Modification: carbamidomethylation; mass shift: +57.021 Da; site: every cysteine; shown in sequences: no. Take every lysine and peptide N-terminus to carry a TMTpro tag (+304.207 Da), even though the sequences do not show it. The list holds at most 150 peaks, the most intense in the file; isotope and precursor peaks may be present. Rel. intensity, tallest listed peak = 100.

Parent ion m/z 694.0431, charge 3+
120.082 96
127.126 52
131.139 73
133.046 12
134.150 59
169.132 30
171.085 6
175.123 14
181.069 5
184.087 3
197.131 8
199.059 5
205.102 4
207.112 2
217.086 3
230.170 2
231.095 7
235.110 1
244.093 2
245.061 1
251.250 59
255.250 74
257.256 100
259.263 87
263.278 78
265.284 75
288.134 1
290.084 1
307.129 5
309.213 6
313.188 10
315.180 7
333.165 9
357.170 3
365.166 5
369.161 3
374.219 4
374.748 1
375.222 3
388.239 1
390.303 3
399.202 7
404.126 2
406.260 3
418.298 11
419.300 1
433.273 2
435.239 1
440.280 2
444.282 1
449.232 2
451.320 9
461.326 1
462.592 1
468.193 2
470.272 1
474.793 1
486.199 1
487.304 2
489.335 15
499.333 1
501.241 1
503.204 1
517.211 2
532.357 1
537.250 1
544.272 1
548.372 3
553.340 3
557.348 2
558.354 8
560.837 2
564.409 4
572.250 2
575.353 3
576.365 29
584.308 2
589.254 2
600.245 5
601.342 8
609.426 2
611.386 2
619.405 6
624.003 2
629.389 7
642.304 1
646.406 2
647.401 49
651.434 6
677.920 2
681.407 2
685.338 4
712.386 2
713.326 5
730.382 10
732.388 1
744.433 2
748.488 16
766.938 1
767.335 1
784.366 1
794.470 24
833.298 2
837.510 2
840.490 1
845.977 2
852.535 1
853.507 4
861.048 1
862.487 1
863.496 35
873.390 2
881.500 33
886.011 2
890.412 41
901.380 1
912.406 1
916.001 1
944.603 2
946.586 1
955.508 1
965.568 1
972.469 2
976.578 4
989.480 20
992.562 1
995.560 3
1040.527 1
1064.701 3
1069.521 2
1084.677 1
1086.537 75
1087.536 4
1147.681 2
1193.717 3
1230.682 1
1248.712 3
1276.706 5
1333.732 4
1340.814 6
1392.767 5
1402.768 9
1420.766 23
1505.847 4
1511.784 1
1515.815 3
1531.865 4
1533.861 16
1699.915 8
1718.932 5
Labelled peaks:
| m/z | ion |
|---|---|
| 374.219 | y3 |
| 487.304 | y4 |
| 601.342 | y5 |
| 730.382 | y6 |
| 890.412 | y7 |
| 989.480 | y8 |
| 1086.537 | y9 |
| 418.298 | b1 |
| 489.335 | b2 |
| 576.365 | b3 |
| 647.401 | b4 |
| 794.470 | b5 |
| 881.500 | b6 |
| 470.272 | y4-NH3 |
| 584.308 | y5-NH3 |
| 873.390 | y7-NH3 |
| 558.354 | b3-H2O |
| 629.389 | b4-H2O |
| 863.496 | b6-H2O |
| 976.578 | b7-H2O |
| 390.303 | a1 |
| 548.372 | a3 |
| 619.405 | a4 |
| 853.507 | a6 |
| 313.188 | internal-LAQ |
| 486.199 | internal-PVCE |
| 600.245 | internal-PVCEN |
| 713.326 | internal-PVCENL |
| 120.082 | Imm-F |
| 127.126 | reporter |
| 131.139 | reporter |
| 134.150 | reporter |
| 419.300 | b1 iso1 |
| 1087.536 | y9 iso1 |
Candidate sequences:
* LASAFSLPVCENLAQR (99%)
Modified residues: only the fixed ones | Molecular formula: C85[13C]7H151N23[15N]2O27S | Theoretical neutral mass: 2079.1108 Da | Bonds covered: 13 of 15 | Source protein: Small ribosomal subunit protein mS39 (Ptcd3, A0A8C2LV87) | Observed mass: 2079.107 Da | Order not shown by the fragments: A14-R16

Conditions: Species of origin: Cricetulus griseus. Sample conditions: run type: fraction series; strain: CHO-K1 GS; material: cells; extract: tryptic peptides, high pH reversed-phase fraction; fraction: fraction 4. Digestion of the proteins employed trypsin. Tandem mass spectra were obtained on timsTOF Pro.